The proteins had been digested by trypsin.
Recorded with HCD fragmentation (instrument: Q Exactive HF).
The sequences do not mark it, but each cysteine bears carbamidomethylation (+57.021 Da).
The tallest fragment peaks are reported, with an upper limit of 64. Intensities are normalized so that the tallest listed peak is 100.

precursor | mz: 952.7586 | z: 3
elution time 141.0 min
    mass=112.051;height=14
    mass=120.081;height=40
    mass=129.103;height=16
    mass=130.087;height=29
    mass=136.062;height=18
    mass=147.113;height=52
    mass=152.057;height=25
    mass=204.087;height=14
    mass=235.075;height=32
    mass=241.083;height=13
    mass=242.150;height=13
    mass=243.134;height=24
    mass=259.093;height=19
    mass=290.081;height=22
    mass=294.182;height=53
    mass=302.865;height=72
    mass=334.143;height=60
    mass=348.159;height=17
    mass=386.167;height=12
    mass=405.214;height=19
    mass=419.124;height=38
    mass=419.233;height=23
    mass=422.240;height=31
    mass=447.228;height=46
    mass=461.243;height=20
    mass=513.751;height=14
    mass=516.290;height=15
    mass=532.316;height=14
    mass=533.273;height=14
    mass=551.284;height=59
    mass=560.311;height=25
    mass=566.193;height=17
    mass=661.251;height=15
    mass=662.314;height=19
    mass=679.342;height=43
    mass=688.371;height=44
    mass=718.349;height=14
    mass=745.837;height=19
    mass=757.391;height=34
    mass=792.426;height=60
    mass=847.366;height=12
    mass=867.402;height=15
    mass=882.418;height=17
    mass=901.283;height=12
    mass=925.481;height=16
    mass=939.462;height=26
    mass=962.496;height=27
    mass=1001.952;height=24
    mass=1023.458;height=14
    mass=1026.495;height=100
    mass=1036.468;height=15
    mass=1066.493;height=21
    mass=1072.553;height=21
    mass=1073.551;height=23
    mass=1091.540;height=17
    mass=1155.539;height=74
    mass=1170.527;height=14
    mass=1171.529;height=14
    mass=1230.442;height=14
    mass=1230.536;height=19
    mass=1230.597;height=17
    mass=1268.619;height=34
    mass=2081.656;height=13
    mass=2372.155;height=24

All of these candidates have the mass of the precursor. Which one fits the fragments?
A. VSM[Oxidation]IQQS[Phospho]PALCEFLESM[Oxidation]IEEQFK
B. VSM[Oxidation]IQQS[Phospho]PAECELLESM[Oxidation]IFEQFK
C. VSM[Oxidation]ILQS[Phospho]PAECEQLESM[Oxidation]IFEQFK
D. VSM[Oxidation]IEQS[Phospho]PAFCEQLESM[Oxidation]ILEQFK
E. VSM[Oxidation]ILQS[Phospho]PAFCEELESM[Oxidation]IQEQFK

VSM[Oxidation]ILQS[Phospho]PAFCEELESM[Oxidation]IQEQFK, candidate E. Matching the b and y ions to the spectrum gives 6 for A, 6 for B, 9 for C, 6 for D and 17 for E.

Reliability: confident
Assignments:
120.081	immonium F
129.103	y1-H2O
130.087	y1-NH3
147.113	y1
235.075	int(SM[Oxidation])
241.083	int(EE-H2O)
242.150	int(LQ)
243.134	int(EL)
259.093	int(EE)
290.081	int(CE)
294.182	y2
334.143	b3
348.159	int(SM[Oxidation]I)
386.167	int(QEQ)
405.214	y3-NH3
419.124	int(CEE)
419.233	a4
422.240	y3
447.228	b4
461.243	int(SM[Oxidation]IL)
513.751	y8 2+
532.316	a5
533.273	y4-H2O
551.284	y4
560.311	b5
566.193	int(FCEE)
662.314	y5-NH3
679.342	y5
688.371	b6
757.391	b7-H3PO4
792.426	y6
925.481	b9-H3PO4
939.462	y7
962.496	y8-CH4SO
1023.458	b9
1026.495	y8
1072.553	b10-H3PO4
1073.551	b10-H3PO4 13C
1091.540	y9-CH4SO
1155.539	y9
1170.527	b10
1171.529	b10 13C
1268.619	y10